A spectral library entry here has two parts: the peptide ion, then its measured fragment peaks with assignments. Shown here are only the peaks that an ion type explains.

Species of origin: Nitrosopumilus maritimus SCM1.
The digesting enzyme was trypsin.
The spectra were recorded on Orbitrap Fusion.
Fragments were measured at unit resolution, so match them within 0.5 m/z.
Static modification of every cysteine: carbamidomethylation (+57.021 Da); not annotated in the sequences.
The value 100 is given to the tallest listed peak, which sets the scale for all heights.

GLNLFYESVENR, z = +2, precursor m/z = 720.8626
136.15	11	imm. Y
143.17	17	a2
171.17	15	b2
175.15	11	y1
285.22	49	b3
289.26	11	y2
358.29	9	y6-H2O(2+)
370.37	13	a4
398.34	13	b4
418.30	9	y3
500.36	16	y4-NH3
517.44	12	y4
604.41	29	y5
605.42	6	y5 isotope
711.95	6	prec-H2O(2+)
715.49	24	y6-H2O
716.52	9	y6-H2O isotope
733.43	32	y6
734.44	10	y6 isotope
896.49	100	y7
897.47	33	y7 isotope
1043.56	84	y8
1044.51	41	y8 isotope
1156.63	18	y9
1157.61	10	y9 isotope
1270.70	8	y10
Confidence: secure, 99%

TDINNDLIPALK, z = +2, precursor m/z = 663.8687
129.21	5	y1-H2O
147.18	6	y1
189.18	5	a2
217.18	22	b2
260.30	8	y2
330.28	6	b3
331.34	5	y3
410.38	3	y4-H2O
428.41	100	y4
429.37	19	y4 isotope
444.33	3	b4
541.47	13	y5
542.53	4	y5 isotope
654.51	9	y6
656.33	7	b6-NH3
657.35	2	b6-NH3 isotope
673.38	3	b6
769.51	15	y7
770.52	5	y7 isotope
786.43	3	b7
882.50	3	b8-NH3
883.63	16	y8
884.62	7	y8 isotope
980.63	5	y9-NH3
981.57	3	y9-NH3 isotope
997.65	24	y9
998.63	14	y9 isotope
1093.65	11	y10-NH3
1110.70	4	y10
1111.70	3	y10 isotope
Confidence: secure, 99%

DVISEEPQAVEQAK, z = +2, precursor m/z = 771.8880
147.17	2	y1
187.15	26	a2
201.18	6	y2-NH3
215.14	44	b2
328.25	18	b3
346.20	13	y3
397.26	7	b4-H2O
415.28	7	b4
435.84	13	y8(2+)
457.26	5	y4-H2O
475.32	20	y4
476.31	3	y4 isotope
526.28	10	b5-H2O
544.29	2	b5
574.35	9	y5
575.34	3	y5 isotope
645.39	10	y6
655.33	3	b6-H2O
673.33	3	b6
853.51	3	y8-NH3
870.55	100	y8
871.53	32	y8 isotope
981.53	8	y9-H2O
999.56	26	y9
1000.53	13	y9 isotope
1128.62	20	y10
1129.61	8	y10 isotope
1215.63	58	y11
1216.66	28	y11 isotope
1328.73	8	y12
1329.67	4	y12 isotope
Confidence: secure, 99%

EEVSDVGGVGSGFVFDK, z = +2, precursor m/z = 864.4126
147.10	12	y1
231.10	16	a2
241.15	15	b2-H2O
259.15	48	b2
262.21	13	y2
340.22	29	b3-H2O
358.21	17	b3
409.25	32	y3
410.22	8	y3 isotope
427.17	10	b4-H2O
508.36	16	y4
542.26	17	b5-H2O
560.29	18	b5
561.24	7	b5 isotope
641.40	7	b6-H2O
655.41	7	y5
712.44	15	y6
755.38	8	b8-H2O
773.37	7	b8
799.47	12	y7
800.45	7	y7 isotope
856.47	47	y8
857.47	28	y8 isotope
955.55	11	y9
1012.59	27	y10
1013.57	17	y10 isotope
1069.61	100	y11
1168.64	32	y12
1169.67	22	y12 isotope
1283.69	13	y13
1284.69	13	y13 isotope
1370.70	24	y14
Confidence: secure, 99%

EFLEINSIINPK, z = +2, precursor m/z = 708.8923
120.06	10	imm. F
147.15	5	y1
226.14	6	y2-H2O
244.18	52	y2
249.16	68	a2
259.14	17	b2-H2O
277.14	68	b2
341.23	11	y3-NH3
358.26	44	y3
372.24	35	b3-H2O
373.18	10	b3-H2O isotope
390.21	21	b3
454.28	5	y4-NH3
471.29	29	y4
472.31	6	y4 isotope
501.27	27	b4-H2O
519.28	22	b4
520.30	7	b4 isotope
584.41	13	y5
585.44	5	y5 isotope
614.37	5	b5-H2O
653.41	6	y6-H2O
671.45	37	y6
672.48	8	y6 isotope
767.38	4	y7-H2O
768.46	10	y7-NH3
785.47	100	y7
815.43	6	b7-H2O
880.55	4	y8-H2O
881.55	6	y8-NH3
898.57	83	y8
899.58	34	y8 isotope
1009.58	8	y9-H2O
1027.66	77	y9
1028.60	37	y9 isotope
1140.72	43	y10
1141.69	26	y10 isotope
Confidence: secure, 99%